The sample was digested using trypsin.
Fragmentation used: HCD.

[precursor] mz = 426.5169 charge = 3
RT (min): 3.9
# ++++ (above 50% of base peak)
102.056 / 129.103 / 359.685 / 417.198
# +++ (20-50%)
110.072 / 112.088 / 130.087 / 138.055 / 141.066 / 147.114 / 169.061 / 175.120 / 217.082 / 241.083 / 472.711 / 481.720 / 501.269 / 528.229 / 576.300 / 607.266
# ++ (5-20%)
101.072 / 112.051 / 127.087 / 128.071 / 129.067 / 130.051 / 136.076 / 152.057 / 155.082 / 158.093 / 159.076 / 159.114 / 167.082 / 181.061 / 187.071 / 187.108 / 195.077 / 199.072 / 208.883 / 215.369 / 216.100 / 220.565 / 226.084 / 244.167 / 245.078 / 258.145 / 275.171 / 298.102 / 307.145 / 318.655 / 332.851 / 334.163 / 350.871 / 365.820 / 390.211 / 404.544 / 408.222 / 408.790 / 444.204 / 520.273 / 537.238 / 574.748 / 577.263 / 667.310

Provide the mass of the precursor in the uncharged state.
In daltons, 1276.529, from (m/z − 1.00728) × 3.

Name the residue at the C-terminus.
R, that is, arginine.

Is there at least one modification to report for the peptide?
No.

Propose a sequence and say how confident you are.
EGEEDGRDQSR (99%)

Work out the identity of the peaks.
101.07 Q immonium; 102.06 a1; 112.09 R-17 immonium; 158.09 y1-17; 159.08 a2; 169.06 b2-18; 175.12 y1; 187.07 b2; 298.10 b3-18; 359.69 y6(2+); 390.21 y3; 417.20 y7(2+); 472.71 y8-18(2+); 481.72 y8(2+); 537.24 y9-18(2+); 574.75 y10(2+)

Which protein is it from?
Metastasis-associated protein MTA1 (MTA1, Q13330), residues 183 to 193.

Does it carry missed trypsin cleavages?
The peptide has 1, after R7.

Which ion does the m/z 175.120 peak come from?
The signal at m/z 175.120 is annotated y1: the last residue (R), charge 1+.

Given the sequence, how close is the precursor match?
A theoretical m/z of 426.5166 puts the error at +0.7 ppm.